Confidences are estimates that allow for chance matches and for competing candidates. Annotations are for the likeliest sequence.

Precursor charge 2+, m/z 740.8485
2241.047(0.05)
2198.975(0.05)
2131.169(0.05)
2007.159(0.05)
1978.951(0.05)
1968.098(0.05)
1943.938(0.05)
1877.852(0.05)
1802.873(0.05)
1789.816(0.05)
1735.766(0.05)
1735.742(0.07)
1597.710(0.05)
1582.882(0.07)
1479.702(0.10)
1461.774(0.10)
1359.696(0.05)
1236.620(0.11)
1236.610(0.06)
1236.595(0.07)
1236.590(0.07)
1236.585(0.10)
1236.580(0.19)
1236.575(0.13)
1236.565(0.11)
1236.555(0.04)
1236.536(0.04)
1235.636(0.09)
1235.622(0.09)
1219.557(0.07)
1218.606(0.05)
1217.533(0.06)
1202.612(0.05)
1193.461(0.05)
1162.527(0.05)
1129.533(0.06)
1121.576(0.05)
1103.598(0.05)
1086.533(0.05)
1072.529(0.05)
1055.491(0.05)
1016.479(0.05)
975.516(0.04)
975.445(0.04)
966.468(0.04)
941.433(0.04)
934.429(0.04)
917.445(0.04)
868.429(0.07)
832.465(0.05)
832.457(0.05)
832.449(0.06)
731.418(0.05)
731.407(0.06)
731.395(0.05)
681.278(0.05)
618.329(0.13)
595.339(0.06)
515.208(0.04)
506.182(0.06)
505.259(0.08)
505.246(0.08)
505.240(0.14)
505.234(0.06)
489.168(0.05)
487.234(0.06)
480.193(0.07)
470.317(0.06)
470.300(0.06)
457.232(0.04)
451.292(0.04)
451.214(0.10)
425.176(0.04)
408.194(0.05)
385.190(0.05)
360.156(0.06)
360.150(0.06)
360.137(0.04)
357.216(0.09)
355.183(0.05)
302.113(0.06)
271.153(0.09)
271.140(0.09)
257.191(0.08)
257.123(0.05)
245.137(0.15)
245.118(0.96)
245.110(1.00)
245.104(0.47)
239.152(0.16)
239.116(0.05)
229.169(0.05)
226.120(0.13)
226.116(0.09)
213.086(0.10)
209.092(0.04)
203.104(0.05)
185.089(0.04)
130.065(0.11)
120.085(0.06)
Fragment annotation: 120.085 a1, 245.110 y2, 357.216 b6-H2O(2+), 360.137 y3, 470.300 KDLL internal, 487.234 b4-H2O, 505.240 b4, 618.329 b5, 731.407 b6, 832.457 b7, 917.445 b8-H2O, 1121.576 b9, 1218.606 b10-H2O, 1219.557 y10, 1236.575 b10
Proposed peptide: FNKDLLTCWDPE
Probability: 99%
Mods: none
Monoisotopic mass: 1479.6704 Da
Backbone bonds with an ion: 7 of 11
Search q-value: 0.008
Protein match: HLA class II histocompatibility antigen, DM beta chain (HLA-DMB, P28068)
Position in protein: 46-57
Species: Homo sapiens
Precursor neutral mass: 1479.682 Da

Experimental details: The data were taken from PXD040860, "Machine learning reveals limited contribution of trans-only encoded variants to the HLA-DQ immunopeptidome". Organism of origin: Homo sapiens. Conditions of this sample: run type: fraction series; strain: IHW09060; material: HLA-homozygous B lymphoblastoid cells; medium: RPMI with 15% fetal bovine serum and sodium pyruvate; extract: HLA-DQ-bound peptides (SPVL3 antibody affinity eluate); fraction: RP-HPLC fraction 24. Protease treatment was omitted before the peptides were measured. Measured on TripleTOF 5600.